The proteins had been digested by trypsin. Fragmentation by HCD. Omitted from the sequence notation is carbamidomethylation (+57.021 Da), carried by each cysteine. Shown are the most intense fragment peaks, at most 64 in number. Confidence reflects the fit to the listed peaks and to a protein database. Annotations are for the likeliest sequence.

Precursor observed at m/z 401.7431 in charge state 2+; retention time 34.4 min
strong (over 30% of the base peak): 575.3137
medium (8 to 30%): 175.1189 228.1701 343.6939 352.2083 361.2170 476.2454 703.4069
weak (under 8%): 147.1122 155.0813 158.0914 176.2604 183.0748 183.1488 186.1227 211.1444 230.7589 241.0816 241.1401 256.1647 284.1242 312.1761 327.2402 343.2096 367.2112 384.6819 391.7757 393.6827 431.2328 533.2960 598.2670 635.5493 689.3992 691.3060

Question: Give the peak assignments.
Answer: 158.0914: y1-NH3, 175.1189: y1, 211.1444: b2-NH3, 228.1701: b2, 327.2402: b3, 343.2096: y3-H2O, 343.6939: y6-NH3^2, 352.2083: y6^2, 361.2170: y3, 476.2454: y4, 575.3137: y5, 703.4069: y6

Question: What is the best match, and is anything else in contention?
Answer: VKVDSVR - 98%